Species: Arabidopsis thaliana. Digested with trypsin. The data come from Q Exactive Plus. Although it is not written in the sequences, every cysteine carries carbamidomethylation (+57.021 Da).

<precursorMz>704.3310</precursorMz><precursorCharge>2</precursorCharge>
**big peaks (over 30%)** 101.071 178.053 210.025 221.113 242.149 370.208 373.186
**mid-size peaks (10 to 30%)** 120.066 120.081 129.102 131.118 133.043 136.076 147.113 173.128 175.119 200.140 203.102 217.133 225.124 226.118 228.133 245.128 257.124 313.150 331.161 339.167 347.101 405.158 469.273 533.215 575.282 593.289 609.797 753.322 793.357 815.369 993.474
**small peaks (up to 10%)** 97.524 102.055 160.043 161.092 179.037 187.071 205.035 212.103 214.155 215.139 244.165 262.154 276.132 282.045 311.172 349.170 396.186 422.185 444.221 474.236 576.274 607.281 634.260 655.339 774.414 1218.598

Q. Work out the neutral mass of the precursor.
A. By the relation M = (m/z − 1.00728) × 2, M is 1406.647 Da.

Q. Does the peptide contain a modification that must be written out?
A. Negative.

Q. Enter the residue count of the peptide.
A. A total of 12 residues.

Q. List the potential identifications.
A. IQQVGECPFQTT
ID confidence: 0.99

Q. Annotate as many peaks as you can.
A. 120.066 y1; 221.113 y2; 349.170 y3; 593.289 y5; 753.322 y6; 242.149 b2; 370.208 b3; 469.273 b4; 655.339 b6; 815.369 b7; 102.055 y1-H2O; 203.102 y2-H2O; 331.161 y3-H2O; 575.282 y5-H2O; 225.124 b2-NH3; 214.155 a2; 347.101 internal GEC; 373.186 internal PFQ; 405.158 internal CPF; 474.236 internal PFQT; 533.215 internal CPFQ; 101.071 imm(Q); 120.081 imm(F); 133.043 imm(C(cam))

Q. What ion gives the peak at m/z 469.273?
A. m/z 469.273 is b4: the first 4 residues (IQQV), charge 1+.

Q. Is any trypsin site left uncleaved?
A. It has none.

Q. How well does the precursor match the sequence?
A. Theoretical m/z = 704.3323, thus error = -1.8 ppm.